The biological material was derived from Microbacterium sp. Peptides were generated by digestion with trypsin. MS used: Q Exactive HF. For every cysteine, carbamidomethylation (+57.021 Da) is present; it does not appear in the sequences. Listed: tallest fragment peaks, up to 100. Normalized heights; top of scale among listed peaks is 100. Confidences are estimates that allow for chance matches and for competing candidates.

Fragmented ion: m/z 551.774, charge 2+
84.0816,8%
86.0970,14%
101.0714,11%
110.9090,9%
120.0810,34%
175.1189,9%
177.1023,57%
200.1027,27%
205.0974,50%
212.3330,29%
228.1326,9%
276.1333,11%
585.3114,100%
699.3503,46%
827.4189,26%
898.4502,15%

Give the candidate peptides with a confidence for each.
GFAQNPANQR
Certainty: 0.99

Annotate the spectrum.
y1 +R (175.1189), y5 (585.3114), y6 +N (699.3503), y7 +Q (827.4189), y8 +A (898.4502), b2 +GF (205.0974), b3 +A (276.1333), a2 (177.1023), internal-AQ (200.1027), Q immonium (101.0714), F immonium (120.0810)